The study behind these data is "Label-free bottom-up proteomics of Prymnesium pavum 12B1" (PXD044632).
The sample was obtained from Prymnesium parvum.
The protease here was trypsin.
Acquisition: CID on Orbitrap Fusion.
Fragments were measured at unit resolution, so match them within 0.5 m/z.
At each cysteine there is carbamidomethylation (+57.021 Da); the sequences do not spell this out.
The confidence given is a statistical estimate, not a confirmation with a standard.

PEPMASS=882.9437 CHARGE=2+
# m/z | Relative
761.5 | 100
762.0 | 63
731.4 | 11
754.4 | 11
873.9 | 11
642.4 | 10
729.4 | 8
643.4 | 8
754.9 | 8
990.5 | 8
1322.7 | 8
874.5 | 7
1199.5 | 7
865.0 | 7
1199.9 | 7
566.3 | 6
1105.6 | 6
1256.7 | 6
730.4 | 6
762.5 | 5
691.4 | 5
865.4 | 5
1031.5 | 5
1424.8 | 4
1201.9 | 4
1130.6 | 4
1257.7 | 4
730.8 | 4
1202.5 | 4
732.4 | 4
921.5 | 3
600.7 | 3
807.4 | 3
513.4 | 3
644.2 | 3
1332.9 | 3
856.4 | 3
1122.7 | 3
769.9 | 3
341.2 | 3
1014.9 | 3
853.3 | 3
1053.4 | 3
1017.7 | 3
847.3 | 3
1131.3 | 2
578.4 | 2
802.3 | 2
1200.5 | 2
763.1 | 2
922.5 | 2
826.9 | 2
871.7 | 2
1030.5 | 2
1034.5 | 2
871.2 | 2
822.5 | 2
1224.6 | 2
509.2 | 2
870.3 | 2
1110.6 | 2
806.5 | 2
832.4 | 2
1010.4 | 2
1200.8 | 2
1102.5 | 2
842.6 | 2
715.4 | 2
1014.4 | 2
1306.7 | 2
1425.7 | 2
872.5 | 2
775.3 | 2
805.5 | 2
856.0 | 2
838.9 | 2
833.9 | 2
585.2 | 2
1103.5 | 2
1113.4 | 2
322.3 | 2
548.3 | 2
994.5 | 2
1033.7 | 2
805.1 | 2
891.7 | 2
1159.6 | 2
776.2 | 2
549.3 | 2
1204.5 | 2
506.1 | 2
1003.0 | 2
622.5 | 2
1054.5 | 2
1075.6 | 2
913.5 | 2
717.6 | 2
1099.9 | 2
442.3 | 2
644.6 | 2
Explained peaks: y9 (1102.5); y10 +P (1199.5); y11 +G (1256.7); y13 +PA (1424.8); y14++ +P (761.5); b3 +NEP (341.2); b5 +PA (509.2); b6 +G (566.3); y6-H2O (729.4); precursor-H2O++ (873.9); y9 isotope (1103.5); y11 isotope (1257.7)
First choice: NEPPAGPPEEIQALFR
Conf.: confident
Mods: none
Chemical formula: C79H121N21O25
Theoretical neutral mass: 1763.8842 Da
Mass error: -6.5 ppm
Protein match: J domain-containing protein (AB1Y20_019607, A0AB34JWD4)
Organism: Prymnesium parvum